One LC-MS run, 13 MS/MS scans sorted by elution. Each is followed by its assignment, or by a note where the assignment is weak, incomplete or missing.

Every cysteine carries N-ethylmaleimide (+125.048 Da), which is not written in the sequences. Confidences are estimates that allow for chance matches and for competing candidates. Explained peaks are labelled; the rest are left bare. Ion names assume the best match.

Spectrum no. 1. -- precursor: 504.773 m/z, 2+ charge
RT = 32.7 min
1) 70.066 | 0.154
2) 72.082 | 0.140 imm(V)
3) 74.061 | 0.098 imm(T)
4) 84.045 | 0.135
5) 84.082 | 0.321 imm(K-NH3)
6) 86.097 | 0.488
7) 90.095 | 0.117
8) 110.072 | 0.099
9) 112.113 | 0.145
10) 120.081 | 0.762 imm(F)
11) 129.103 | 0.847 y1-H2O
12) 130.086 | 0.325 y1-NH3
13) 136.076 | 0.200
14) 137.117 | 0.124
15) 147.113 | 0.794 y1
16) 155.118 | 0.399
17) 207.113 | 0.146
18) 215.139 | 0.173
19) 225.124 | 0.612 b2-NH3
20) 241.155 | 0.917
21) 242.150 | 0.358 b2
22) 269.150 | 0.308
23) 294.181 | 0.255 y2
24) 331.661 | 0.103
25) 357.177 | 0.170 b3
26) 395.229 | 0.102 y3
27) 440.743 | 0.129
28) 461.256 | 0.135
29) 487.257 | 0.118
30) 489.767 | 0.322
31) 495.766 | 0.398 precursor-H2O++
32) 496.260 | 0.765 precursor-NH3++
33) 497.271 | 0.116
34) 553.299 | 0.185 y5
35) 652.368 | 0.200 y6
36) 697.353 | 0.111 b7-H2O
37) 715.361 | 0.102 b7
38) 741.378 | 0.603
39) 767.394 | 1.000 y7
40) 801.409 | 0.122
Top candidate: [Delta:H(2)C(2)]-SKDVASTFK
Reliability: 80%

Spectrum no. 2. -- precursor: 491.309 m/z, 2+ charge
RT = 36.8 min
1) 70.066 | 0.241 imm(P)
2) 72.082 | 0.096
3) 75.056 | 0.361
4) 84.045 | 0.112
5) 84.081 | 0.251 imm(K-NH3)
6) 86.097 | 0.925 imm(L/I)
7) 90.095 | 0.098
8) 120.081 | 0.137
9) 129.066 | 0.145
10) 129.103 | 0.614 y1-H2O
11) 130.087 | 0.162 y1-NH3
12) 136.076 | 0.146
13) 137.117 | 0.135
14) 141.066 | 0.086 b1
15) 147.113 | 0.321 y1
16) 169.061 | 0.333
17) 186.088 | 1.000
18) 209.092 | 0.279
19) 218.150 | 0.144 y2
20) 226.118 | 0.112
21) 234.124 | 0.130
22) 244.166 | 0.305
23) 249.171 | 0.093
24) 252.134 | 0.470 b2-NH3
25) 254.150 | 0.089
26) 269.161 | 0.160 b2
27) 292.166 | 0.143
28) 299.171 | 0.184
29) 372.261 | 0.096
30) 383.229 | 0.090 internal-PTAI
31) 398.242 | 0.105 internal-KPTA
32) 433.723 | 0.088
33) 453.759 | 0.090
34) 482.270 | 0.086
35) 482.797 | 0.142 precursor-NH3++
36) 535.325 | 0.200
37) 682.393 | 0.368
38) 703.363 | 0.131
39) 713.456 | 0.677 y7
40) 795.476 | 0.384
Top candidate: [Delta:H(2)C(2)]-NKPTAIIAK
Reliability: 85%
Share of listed intensity explained: 45%
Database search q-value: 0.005

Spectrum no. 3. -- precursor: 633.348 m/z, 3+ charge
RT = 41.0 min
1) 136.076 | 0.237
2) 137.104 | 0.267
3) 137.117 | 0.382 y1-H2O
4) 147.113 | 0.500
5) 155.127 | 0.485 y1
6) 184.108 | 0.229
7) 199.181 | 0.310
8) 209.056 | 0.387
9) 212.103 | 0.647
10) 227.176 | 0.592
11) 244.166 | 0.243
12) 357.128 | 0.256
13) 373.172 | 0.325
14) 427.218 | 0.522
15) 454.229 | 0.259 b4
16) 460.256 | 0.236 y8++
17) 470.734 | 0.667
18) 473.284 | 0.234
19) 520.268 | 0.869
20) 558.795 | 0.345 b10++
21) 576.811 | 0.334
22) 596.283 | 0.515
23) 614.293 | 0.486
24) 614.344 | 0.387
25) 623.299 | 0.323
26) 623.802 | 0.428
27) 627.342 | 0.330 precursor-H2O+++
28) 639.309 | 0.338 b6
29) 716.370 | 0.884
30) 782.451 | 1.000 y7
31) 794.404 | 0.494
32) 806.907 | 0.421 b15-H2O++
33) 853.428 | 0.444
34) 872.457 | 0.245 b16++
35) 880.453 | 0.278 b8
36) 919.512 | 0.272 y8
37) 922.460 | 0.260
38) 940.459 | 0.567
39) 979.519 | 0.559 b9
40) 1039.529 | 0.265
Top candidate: R[Label:13C(6)15N(4)]TADGQLQVHPQTTSLK[Label:13C(6)15N(2)]
Reliability: 85%
Share of listed intensity explained: 31%
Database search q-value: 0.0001

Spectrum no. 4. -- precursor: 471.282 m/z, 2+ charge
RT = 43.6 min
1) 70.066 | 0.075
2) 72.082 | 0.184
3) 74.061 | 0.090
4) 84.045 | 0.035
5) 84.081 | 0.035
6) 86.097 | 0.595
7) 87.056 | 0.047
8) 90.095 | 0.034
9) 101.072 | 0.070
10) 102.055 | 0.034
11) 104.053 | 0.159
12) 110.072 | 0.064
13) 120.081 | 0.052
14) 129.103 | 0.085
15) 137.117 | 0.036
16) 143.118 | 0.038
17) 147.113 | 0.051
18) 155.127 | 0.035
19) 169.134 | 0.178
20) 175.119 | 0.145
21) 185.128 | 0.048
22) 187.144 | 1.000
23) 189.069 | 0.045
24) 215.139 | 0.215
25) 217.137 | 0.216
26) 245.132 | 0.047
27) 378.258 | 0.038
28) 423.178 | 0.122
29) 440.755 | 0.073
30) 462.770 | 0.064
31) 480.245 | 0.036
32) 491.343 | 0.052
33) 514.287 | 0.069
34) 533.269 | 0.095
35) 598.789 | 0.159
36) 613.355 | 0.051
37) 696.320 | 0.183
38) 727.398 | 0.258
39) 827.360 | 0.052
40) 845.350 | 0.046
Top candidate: unassigned

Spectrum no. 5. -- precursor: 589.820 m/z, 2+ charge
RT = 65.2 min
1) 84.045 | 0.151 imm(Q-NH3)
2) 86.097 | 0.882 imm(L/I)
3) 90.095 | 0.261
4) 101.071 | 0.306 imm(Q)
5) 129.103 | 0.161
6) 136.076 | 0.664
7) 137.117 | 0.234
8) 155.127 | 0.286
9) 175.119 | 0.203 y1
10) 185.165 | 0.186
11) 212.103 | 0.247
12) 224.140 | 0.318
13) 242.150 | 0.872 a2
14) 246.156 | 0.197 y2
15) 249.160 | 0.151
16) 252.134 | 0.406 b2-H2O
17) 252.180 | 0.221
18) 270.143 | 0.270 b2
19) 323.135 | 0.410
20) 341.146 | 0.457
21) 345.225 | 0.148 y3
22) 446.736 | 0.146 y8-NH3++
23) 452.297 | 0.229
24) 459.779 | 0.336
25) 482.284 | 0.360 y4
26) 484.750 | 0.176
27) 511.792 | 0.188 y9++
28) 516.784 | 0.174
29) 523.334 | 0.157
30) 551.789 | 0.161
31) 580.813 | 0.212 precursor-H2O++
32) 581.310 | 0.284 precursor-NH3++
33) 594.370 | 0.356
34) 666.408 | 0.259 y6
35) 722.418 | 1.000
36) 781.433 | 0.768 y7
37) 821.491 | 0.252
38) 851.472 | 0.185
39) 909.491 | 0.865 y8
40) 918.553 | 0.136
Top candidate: [Acetyl]-NLQDALHVAR
Reliability: 85%
Share of listed intensity explained: 49%
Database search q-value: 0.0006

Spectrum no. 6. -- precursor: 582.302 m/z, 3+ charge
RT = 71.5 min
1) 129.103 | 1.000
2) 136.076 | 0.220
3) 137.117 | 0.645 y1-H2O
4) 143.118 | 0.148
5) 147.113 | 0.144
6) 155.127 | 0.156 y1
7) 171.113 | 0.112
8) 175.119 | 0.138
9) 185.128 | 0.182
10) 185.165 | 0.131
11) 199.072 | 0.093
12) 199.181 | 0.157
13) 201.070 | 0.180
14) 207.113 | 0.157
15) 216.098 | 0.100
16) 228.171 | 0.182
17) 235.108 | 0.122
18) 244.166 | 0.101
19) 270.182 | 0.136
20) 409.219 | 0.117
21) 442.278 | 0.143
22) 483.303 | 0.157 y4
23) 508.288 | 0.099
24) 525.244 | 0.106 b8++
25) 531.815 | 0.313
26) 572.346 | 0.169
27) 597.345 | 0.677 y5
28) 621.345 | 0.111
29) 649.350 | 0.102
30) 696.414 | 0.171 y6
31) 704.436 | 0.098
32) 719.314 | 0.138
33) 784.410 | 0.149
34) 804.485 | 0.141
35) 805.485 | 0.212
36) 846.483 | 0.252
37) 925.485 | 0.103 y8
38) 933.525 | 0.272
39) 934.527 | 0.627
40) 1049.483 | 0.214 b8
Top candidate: IK[Label:13C(6)15N(2)]DNLCNDVNSQIK[Label:13C(6)15N(2)]
Reliability: 90%
Share of listed intensity explained: 26%
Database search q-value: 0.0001

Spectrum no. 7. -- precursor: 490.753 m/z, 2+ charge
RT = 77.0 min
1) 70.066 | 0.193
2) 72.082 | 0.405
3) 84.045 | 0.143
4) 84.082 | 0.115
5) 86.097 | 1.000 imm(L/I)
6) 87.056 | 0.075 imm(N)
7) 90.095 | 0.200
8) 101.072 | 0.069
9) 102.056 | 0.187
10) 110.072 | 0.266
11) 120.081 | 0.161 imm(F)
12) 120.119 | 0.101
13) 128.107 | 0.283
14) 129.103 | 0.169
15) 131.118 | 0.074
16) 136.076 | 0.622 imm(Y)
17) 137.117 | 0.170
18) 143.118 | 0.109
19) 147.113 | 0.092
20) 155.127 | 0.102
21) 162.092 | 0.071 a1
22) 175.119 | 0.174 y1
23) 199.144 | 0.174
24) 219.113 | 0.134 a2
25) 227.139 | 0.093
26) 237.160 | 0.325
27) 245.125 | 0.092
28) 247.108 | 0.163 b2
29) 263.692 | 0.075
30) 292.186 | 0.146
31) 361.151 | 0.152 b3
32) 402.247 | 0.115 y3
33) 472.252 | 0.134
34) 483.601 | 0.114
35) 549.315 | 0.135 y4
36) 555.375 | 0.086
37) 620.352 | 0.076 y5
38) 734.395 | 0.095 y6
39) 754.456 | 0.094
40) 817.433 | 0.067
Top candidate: [Delta:H(2)C(2)]-YGNAFLNR
Reliability: 60%

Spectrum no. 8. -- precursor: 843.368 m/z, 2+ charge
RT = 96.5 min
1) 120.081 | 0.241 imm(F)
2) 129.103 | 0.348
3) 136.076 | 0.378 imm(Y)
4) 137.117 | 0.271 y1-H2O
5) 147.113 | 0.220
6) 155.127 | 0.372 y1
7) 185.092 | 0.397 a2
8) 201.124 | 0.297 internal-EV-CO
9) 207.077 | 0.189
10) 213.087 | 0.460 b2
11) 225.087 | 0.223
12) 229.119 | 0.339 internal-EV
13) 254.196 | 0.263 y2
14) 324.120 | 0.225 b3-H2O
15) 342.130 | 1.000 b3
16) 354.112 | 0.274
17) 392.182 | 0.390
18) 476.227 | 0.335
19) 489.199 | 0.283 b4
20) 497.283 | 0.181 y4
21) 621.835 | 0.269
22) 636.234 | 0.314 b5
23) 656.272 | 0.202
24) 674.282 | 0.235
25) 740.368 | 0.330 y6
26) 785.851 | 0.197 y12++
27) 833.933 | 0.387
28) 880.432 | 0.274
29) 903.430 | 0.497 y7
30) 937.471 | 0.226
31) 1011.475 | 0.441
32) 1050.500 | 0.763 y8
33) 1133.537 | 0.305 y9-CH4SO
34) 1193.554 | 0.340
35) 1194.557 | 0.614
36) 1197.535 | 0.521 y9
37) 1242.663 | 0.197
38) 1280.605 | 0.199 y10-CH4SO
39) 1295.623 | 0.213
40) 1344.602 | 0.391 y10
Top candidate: DPEFM[Oxidation]FYNENEVK[Label:13C(6)15N(2)]
Reliability: 99%
Share of listed intensity explained: 60%
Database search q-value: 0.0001

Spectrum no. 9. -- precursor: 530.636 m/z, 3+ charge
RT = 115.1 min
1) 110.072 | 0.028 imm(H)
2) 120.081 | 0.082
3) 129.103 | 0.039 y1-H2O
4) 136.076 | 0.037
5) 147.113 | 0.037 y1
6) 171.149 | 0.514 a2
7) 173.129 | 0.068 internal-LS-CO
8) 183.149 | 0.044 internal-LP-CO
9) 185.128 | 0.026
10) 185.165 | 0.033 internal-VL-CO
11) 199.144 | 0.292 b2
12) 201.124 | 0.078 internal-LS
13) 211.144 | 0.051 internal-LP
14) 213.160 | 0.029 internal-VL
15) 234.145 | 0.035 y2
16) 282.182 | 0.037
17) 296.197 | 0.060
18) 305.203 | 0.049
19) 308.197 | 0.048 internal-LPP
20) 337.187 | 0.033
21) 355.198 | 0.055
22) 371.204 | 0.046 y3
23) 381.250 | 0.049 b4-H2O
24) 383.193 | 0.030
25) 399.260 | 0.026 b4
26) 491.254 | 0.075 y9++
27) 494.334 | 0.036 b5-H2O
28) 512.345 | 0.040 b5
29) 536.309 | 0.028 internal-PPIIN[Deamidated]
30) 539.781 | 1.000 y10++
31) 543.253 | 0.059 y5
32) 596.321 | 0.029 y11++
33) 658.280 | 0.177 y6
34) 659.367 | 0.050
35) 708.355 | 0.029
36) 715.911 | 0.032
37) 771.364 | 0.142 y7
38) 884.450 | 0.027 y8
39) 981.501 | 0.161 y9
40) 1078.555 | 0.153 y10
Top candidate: VVLSLPPIIN[Deamidated]GDHSK
Reliability: 99%
Share of listed intensity explained: 87%
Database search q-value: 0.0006

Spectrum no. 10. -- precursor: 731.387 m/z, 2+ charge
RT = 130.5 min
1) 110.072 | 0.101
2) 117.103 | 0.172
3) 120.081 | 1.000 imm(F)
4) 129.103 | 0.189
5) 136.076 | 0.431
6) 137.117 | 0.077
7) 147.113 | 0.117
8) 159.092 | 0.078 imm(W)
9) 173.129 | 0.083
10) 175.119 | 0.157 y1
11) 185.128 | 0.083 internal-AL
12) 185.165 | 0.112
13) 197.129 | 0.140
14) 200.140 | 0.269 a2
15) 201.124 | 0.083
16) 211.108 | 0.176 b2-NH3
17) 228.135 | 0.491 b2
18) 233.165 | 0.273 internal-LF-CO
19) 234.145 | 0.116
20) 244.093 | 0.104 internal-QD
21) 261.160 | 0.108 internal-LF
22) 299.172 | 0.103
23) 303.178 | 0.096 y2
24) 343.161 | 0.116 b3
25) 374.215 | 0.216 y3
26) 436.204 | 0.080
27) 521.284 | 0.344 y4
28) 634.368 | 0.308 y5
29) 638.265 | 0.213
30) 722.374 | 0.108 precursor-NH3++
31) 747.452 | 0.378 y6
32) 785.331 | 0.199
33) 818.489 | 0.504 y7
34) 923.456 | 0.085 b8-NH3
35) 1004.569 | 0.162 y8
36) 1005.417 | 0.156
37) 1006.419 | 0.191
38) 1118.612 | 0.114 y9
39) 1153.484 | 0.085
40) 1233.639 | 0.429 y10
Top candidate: VQDNWALLFAQR as its M+1 isotope
Reliability: 99%
Share of listed intensity explained: 68%
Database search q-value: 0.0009

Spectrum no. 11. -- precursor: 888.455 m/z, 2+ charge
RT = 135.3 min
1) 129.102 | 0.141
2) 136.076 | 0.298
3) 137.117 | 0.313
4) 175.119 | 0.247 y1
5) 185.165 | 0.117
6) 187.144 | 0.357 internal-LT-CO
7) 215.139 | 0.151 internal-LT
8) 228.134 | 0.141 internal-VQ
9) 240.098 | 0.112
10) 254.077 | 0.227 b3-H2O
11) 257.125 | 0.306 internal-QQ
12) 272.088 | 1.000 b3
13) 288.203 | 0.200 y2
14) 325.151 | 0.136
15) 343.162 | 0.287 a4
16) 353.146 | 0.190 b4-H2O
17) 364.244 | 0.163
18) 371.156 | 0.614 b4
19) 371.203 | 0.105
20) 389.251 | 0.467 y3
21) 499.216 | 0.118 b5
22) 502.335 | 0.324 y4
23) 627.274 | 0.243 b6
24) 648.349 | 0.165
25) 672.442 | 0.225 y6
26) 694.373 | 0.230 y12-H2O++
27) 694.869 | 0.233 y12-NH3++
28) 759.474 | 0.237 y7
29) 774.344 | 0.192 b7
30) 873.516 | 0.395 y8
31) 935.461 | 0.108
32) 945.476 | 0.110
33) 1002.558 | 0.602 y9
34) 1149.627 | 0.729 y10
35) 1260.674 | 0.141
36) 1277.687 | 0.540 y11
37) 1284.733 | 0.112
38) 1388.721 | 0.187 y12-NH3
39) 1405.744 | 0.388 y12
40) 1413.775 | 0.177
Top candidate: [Acetyl]-DGGVQQFENSGLLTLR
Reliability: 70%

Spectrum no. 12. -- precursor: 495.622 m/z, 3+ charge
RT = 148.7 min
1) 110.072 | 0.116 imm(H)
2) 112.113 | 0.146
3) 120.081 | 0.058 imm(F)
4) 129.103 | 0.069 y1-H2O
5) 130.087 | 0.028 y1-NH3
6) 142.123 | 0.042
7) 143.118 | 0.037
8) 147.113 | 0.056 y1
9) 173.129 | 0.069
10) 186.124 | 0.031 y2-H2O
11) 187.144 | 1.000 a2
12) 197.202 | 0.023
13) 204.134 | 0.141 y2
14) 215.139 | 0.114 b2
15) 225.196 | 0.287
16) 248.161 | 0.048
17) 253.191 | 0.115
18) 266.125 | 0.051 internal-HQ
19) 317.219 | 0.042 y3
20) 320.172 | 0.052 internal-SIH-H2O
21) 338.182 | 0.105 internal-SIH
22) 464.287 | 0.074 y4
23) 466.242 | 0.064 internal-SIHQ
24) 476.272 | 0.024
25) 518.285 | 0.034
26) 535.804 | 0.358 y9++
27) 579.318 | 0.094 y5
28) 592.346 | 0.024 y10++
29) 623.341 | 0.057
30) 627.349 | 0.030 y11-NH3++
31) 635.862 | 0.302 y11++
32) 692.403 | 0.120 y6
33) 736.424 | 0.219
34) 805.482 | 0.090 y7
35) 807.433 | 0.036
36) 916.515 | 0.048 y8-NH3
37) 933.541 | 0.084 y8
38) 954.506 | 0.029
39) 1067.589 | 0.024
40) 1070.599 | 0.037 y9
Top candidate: TISIHQLIDFLGK
Reliability: 99%
Share of listed intensity explained: 73%
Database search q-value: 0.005

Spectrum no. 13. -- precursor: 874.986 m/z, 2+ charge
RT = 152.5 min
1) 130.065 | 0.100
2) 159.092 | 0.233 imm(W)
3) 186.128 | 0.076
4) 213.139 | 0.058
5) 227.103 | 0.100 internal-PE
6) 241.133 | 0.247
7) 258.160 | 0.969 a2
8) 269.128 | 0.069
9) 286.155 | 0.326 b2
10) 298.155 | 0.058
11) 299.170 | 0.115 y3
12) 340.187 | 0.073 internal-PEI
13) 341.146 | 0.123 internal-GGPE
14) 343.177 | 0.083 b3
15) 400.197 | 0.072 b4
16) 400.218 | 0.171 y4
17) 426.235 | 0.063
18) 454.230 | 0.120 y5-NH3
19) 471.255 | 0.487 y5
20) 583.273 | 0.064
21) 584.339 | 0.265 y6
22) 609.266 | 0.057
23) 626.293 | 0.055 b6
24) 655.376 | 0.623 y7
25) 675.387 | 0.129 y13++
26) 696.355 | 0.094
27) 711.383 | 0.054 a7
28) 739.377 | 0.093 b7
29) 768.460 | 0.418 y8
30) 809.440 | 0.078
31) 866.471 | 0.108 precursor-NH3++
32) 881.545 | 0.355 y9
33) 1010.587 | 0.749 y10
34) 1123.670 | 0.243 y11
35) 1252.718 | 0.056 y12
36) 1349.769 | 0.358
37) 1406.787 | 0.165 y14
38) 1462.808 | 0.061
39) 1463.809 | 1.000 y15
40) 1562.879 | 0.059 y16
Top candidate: WVGGPEIELIAIATGGR[Label:13C(6)15N(4)]
Reliability: 99%
Share of listed intensity explained: 84%
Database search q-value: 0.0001

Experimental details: This sample is of Drosophila melanogaster origin. Sample conditions: strain: S2R+; material: cells; silac mix: Hakai knockdown (heavy) vs lacZ control knockdown (light), forward. Proteolysis was carried out with trypsin. How were the spectra acquired? On Q Exactive Plus, using HCD.